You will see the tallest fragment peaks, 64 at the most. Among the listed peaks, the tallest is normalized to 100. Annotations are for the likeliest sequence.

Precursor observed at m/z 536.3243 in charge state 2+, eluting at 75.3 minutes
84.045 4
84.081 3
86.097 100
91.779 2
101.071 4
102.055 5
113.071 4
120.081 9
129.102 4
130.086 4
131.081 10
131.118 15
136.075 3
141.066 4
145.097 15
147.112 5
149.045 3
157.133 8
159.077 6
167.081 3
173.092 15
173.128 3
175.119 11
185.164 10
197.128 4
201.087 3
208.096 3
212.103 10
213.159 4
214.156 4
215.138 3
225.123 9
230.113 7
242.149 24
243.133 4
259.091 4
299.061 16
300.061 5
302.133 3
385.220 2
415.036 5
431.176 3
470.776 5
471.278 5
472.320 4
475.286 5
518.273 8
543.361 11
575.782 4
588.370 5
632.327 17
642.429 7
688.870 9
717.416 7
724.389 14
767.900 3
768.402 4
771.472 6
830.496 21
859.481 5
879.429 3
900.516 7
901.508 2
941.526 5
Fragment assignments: 147.11 is y1, 475.29 is y4, 588.37 is y5, 717.42 is y6, 830.50 is y7, 242.15 is b2, 129.10 is y1-H2O, 130.09 is y1-NH3, 941.53 is y8-NH3, 470.78 is y8-H2O^2, 225.12 is b2-NH3, 214.16 is a2, 84.05 is imm. E-H2O, 84.08 is imm. K-NH3, 86.10 is imm. L/I, 101.07 is imm. Q, 102.06 is imm. E, 471.28 is y8-H2O^2 13C
Plausible peptides:
- IQLELTQVK, secure, 98%
Chemical formula: C48H86N12O15 | Calculated mass: 1070.6336 Da | Explained intensity: 42% | Source protein: Myosin-3 (Myh3, P13541) | Protein positions: 1562-1570 | Taxon: Mus musculus | Measured neutral mass: 1070.634 Da | Order not shown by the fragments: I1-Q2, T6-V8

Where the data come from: The sample originates from Mus musculus. Sample conditions: material: retina; genotype: Pde6b rd10 homozygous; health: retinitis pigmentosa model; time: postnatal day 38; setting: dark rearing to postnatal day 28, then cyclic light rearing for 9 days; sex: female. Enzymatic digestion was performed using trypsin. The fragmentation method was HCD, and the measurements were made on Q Exactive.